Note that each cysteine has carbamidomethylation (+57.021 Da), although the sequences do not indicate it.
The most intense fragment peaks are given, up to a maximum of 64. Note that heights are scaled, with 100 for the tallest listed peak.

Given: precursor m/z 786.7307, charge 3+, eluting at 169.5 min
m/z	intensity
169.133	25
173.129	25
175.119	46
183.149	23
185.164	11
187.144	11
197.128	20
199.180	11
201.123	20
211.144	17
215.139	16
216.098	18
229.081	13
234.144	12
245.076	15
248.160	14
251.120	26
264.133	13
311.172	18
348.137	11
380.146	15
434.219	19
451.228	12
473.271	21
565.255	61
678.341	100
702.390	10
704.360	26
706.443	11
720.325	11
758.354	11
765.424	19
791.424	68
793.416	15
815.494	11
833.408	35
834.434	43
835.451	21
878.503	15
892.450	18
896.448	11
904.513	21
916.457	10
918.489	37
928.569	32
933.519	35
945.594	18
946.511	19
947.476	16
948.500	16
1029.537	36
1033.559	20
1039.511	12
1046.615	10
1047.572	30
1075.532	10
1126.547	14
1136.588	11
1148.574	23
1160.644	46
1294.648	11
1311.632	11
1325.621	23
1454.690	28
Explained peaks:
| m/z | ion |
|---|---|
| 175.119 | y_1 +R |
| 434.219 | y_3 +MQ |
| 565.255 | y_4 +M |
| 678.341 | y_5 +L |
| 791.424 | y_6 +I |
| 904.513 | y_7 +L |
| 1033.559 | y_8 +E |
| 1148.574 | y_9 +D |
| 1311.632 | y_10 +Y |
| 892.450 | y_14²⁺ |
| 211.144 | b_2 +IP |
| 704.360 | b_6 |
| 833.408 | b_7 +E |
| 946.511 | b_8 +I |
| 1325.621 | b_11 +TYD |
| 1454.690 | b_12 +E |
| 1029.537 | b_9-H2O |
| 183.149 | a_2 |
| 187.144 | IT-CO internal |
| 197.128 | IT-H2O internal |
| 215.139 | IT internal |
| 245.076 | DE internal |
| 380.146 | TYD internal |
| 720.325 | PIHNEE internal |
First choice: IPIHNEEITYDELILMMQR 99%
Mods: none
Elemental formula: C104H168N26O32S2
Calculated mass: 2357.1759 Da
Cleavages seen: 14 of 18
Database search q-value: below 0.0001
Protein: Sugar nucleotide epimerase related (A0A3Q0KQB7)
Location: 20-38
Taxon: Schistosoma mansoni
Precursor neutral mass: 2357.170 Da
Stretches of unproven order: I1-P2, I3-N5, M17-Q18

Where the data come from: Source organism: Schistosoma mansoni. Sample details: material: male head; time: adult, 45 days after mouse infection; sex: male. Protease used: trypsin.